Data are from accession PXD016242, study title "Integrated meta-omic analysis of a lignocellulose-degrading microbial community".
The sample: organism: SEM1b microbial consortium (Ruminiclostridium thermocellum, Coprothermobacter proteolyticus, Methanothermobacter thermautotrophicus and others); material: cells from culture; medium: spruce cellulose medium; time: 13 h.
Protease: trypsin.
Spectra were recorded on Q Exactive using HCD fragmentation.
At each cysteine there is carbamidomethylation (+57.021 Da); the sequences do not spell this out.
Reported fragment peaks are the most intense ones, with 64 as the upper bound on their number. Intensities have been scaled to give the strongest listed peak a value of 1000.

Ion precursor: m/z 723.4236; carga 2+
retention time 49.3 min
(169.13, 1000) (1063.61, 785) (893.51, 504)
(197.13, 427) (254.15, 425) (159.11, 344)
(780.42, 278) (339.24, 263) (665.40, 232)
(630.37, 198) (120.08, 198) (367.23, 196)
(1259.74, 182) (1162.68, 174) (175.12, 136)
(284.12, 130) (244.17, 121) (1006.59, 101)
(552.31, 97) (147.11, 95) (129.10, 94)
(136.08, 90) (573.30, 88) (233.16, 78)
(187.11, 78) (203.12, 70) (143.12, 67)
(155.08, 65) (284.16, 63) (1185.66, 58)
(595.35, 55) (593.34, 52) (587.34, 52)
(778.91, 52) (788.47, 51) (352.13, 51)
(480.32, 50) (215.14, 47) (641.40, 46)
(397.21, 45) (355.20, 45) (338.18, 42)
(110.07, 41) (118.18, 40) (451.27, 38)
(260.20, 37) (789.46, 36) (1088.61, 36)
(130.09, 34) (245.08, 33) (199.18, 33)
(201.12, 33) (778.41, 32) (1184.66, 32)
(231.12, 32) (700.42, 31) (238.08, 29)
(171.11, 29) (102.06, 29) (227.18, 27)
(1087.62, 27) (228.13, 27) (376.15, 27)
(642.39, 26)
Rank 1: SVPVGILDITLYR
Probability: 99%
Modified residues: none
Formula: C67H112N16O19
Theoretical neutral mass: 1444.8290 Da
Mass error: +2.5 ppm
Intensity explained: 72%
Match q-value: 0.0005
Source protein: Bifunctional protein PyrR (pyrR, A3DE09)
Protein's organism: Acetivibrio thermocellus
Precursor neutral mass: 1444.833 Da
Residues the ladder does not order: S1-V2
Annotated peaks: 136.08 is Imm-Y | 143.12 is int. GI-CO | 159.11 is a2 | 169.13 is int. VP-CO | 171.11 is int. GI | 175.12 is y1 | 187.11 is b2 | 197.13 is int. VP | 199.18 is int. IL-CO | 215.14 is int. IT | 227.18 is int. IL | 254.15 is int. PVG | 284.16 is b3 | 338.18 is y2 | 367.23 is int. PVGI | 451.27 is y3 | 480.32 is int. PVGIL | 552.31 is y4 | 595.35 is int. PVGILD | 630.37 is y11²⁺ | 665.40 is y5 | 780.42 is y6 | 893.51 is y7 | 1006.59 is y8 | 1063.61 is y9 | 1162.68 is y10 | 1259.74 is y11